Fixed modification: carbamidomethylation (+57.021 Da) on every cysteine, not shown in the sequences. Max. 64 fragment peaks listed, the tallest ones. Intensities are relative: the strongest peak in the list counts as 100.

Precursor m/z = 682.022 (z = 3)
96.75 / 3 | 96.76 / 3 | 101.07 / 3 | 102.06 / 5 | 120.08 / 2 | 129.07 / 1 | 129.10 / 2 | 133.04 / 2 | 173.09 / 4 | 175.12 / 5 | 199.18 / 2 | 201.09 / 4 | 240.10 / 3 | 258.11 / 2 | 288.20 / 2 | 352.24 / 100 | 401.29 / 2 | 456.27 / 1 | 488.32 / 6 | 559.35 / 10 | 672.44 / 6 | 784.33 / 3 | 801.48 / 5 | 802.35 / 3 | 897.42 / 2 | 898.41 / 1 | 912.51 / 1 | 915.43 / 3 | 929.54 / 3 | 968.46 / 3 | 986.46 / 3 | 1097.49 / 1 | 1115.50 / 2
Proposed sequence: EACGRLDIAEQELASLIR
Conf.: high
Formula: C85H146N26O30S
Order not fixed by the main ion series: E1-A2, C3-D7
Fragment matches:
- 101.07: imm. Q
- 102.06: a1
- 133.04: imm. C(cam)
- 173.09: a2
- 175.12: y1
- 201.09: b2
- 288.20: y2
- 401.29: y3
- 456.27: y8-H2O++
- 488.32: y4
- 559.35: y5
- 672.44: y6
- 784.33: b7-H2O
- 801.48: y7
- 802.35: b7
- 897.42: b8-H2O
- 898.41: b8-NH3
- 912.51: y8-NH3
- 915.43: b8
- 929.54: y8
- 968.46: b9-H2O
- 986.46: b9
- 1097.49: b10-H2O
- 1115.50: b10

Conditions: The sample is from Trichoplax sp. H2. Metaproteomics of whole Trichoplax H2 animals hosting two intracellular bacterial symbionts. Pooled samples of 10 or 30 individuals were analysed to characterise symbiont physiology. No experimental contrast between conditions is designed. Digestion of the proteins employed trypsin. Instrument: Q Exactive, HCD.